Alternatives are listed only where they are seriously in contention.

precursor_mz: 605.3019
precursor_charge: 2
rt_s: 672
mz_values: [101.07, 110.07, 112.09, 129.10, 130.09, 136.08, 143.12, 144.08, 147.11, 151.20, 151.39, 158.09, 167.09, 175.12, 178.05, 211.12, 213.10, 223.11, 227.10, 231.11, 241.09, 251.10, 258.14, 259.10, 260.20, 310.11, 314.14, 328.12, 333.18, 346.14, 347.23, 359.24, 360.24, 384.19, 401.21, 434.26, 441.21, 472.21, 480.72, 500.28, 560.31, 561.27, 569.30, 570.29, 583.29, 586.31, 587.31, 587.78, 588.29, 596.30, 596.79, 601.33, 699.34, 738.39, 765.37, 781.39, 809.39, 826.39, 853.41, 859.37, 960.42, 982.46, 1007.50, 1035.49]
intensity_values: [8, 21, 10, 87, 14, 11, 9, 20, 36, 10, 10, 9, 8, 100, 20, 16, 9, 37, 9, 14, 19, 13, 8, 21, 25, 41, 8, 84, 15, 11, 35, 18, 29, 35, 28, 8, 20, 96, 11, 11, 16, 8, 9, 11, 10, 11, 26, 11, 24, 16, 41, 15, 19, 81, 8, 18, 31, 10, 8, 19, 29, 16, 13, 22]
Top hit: AREDHTVPER [near certain, 99%]
Theoretical neutral mass: 1208.5898 Da | Explained intensity: 40% | Observed mass: 1208.589 Da | Stretches of unproven order: A1-R2, P8-E9
Fragment matches: 110.07 = imm H; 112.09 = imm R-NH3; 158.09 = y1-NH3; 175.12 = y1; 211.12 = b2-NH3; 384.19 = y3-NH3; 401.21 = y3; 472.21 = b4; 500.28 = y4; 561.27 = y9-NH3^2; 596.30 = p-H2O^2; 596.79 = p-NH3^2; 601.33 = y5; 738.39 = y6; 781.39 = a7; 809.39 = b7; 853.41 = y7; 982.46 = y8; 1035.49 = b9

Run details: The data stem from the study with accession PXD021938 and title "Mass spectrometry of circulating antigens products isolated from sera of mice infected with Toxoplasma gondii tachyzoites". Enzyme used for proteolysis: trypsin. Instrument of acquisition: Q Exactive HF.